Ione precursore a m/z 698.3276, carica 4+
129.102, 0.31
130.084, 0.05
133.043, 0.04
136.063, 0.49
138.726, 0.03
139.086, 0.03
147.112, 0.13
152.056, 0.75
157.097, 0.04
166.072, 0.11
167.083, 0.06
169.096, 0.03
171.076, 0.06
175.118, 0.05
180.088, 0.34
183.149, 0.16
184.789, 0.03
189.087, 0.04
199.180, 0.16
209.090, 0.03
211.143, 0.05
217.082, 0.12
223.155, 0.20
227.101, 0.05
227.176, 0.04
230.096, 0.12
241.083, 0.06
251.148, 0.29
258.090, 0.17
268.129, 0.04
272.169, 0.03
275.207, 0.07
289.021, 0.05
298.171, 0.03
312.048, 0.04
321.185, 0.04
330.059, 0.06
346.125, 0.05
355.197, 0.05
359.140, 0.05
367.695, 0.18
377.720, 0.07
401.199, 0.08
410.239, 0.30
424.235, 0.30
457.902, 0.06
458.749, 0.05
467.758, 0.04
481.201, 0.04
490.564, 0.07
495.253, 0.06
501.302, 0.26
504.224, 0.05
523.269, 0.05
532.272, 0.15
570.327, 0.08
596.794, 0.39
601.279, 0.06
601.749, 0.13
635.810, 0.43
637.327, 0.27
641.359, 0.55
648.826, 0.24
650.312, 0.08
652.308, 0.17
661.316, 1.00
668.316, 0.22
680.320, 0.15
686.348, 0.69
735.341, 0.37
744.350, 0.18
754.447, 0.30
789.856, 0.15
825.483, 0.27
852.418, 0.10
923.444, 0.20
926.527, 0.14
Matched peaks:
| m/z | ion |
|---|---|
| 147.112 | y1 +K |
| 275.207 | y2 +K |
| 501.302 | y4 +PE |
| 852.418 | y7 +IAS[+79.9663] |
| 735.341 | y13^2+ |
| 490.564 | y13^3+ |
| 251.148 | b2 +HI |
| 637.327 | b5 +KEE |
| 367.695 | b6^2+ +P |
| 424.235 | b7^2+ +L |
| 467.758 | b8^2+ +S |
| 532.272 | b9^2+ +E |
| 596.794 | b10^2+ +E |
| 661.316 | b11^2+ +E |
| 789.856 | b13^2+ +PC[+57.0215] |
| 129.102 | y1-H2O |
| 130.084 | y1-NH3 |
| 570.327 | y5-H3PO4 |
| 641.359 | y6-H3PO4 |
| 321.185 | y6-H3PO4^2+ |
| 754.447 | y7-H3PO4 |
| 377.720 | y7-H3PO4^2+ |
| 825.483 | y8-H3PO4 |
| 926.527 | y9-H3PO4 |
| 686.348 | y13-H3PO4^2+ |
| 458.749 | b8-H2O^2+ |
| 523.269 | b9-H2O^2+ |
| 652.308 | b11-H2O^2+ |
| 223.155 | a2 |
| 171.076 | int. TS-H2O |
| 183.149 | int. PL-CO |
| 189.087 | int. TS |
| 209.090 | int. EP-H2O |
| 211.143 | int. PL |
| 217.082 | int. SE |
| 227.101 | int. EP |
| 230.096 | int. PC[+57.0215]-CO |
| 258.090 | int. PC[+57.0215] |
| 346.125 | int. SEE |
| 355.197 | int. PEK |
| 359.140 | int. PC[+57.0215]T |
| 133.043 | imm(C(cam)) |
Putative peptide: HIKEEPLSEEEPC[+57.0215]TSTAIAS[+79.9663]PEKK
Chance of being right: 0.99
PTMs: carbamidomethylation on C13 and phosphorylation on S20 | Chemical formula: C115H189N30O46PS | Mass error: -0.6 ppm | Matched intensity: 62% | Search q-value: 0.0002 | Protein match: Nucleolar protein 58 (NOP58, Q9Y2X3) | Location: 495-518 | Organism: Homo sapiens | Order taken from the database: H1-I2, K3-E5, P12-C13, T14-A17, I18-S20, P21-E22

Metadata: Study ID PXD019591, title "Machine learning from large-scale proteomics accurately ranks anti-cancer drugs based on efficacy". Taxon: Homo sapiens. Sample details: material: cancer cell line. Digestion enzyme: trypsin. The instrument was Q Exactive Plus.